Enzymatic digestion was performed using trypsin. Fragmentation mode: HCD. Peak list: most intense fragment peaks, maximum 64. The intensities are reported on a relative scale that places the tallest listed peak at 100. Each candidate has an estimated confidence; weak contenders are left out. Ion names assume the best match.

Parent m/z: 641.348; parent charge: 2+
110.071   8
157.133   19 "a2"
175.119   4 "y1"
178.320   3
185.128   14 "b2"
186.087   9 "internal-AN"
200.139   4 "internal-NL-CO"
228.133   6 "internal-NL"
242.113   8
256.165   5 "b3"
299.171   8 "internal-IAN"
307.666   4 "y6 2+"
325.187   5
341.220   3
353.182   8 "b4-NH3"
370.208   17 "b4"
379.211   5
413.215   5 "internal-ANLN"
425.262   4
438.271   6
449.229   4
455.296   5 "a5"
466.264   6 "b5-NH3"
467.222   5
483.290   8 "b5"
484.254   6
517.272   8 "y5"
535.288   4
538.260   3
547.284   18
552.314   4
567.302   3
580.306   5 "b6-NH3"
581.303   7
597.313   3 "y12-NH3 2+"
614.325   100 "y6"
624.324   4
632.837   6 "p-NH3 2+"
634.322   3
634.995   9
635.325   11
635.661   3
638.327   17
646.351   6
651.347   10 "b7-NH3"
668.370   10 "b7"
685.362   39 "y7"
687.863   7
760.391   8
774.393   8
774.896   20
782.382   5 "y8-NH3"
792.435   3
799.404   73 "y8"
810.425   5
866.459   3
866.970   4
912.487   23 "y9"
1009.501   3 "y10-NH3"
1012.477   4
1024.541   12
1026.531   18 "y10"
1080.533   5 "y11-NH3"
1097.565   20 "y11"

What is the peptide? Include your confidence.
AIANLNAPPSASR (prob. 0.99)